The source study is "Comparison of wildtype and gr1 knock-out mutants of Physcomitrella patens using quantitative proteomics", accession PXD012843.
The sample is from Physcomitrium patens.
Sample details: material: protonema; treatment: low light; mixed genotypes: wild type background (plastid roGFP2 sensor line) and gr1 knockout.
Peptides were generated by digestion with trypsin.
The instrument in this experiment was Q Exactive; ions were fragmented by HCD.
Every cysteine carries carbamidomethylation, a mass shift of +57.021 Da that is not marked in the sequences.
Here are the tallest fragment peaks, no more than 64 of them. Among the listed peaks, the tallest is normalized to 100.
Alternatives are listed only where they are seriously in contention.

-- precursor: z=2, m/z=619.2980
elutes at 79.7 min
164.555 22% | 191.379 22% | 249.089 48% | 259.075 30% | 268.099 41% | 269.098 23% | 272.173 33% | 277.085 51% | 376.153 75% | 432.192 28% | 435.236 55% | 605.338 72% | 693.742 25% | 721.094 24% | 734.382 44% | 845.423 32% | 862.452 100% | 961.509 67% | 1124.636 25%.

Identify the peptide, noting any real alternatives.
M[Oxidation]EVQEGIYPR
Confidence: 0.99
Other contenders: none found

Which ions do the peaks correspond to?
a2	249.089
b2-18	259.075
y2	272.173
b2	277.085
b3	376.153
y3	435.236
y5	605.338
y6	734.382
y7-17	845.423
y8	961.509